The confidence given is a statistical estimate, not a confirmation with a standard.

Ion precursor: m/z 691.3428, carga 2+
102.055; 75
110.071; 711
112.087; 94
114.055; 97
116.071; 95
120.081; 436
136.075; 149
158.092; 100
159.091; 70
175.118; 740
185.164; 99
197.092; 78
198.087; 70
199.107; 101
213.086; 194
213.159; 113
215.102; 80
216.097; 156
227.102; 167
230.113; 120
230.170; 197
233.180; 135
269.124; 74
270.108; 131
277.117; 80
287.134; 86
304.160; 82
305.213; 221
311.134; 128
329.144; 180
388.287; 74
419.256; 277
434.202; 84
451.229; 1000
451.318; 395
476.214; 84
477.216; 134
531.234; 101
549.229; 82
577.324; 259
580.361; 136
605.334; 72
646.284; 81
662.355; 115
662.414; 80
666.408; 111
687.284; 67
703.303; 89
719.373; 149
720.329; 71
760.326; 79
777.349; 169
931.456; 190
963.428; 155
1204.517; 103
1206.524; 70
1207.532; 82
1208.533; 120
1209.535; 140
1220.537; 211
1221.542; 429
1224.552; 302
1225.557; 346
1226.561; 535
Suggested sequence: (tmtpro)-NWGGPDFER (near certain)
Modified residues: a TMTpro tag on the N-terminus | Formula: C56[13C]7H89N15[15N]2O18 | Theoretical neutral mass: 1380.6747 Da | Cleavages seen: 7 of 8 | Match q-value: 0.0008 | Protein match: Coiled-coil domain-containing protein 9 (CCDC9, Q9Y3X0) | Residues the ladder does not order: P5-D6
Peaks accounted for: 102.055 imm. E, 112.087 imm. R-NH3, 120.081 imm. F, 158.092 y1-NH3, 159.091 imm. W, 175.118 y1, 270.108 internal GPD, 287.134 y2-NH3, 304.160 y2, 305.213 intact tag, 419.256 b1, 434.202 y3-NH3, 451.229 y3, 549.229 y4-NH3, 605.334 b2, 646.284 y5-NH3, 662.355 b3, 703.303 y6-NH3, 719.373 b4, 720.329 y6, 760.326 y7-NH3, 777.349 y7, 931.456 b6, 963.428 y8

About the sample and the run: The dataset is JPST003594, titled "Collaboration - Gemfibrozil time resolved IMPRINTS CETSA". The sample originates from Homo sapiens. Time-resolved IMPRINTS-CETSA (thermal shift proteomics) study of PC3 prostate cancer cells treated with 1 mM gemfibrozil, to find proteins whose thermal stability changes over time after treatment. DMSO control and four treatment times (30 min, 2 h, 6 h, 12 h) in three biological replicates were TMT16-multiplexed per heating temperature and fractionated before LC-MS. Conditions of this sample: strain: PC3; fraction: 7. Digestion: trypsin. The peptide ions were fragmented by HCD; the mass spectrometer was Q Exactive.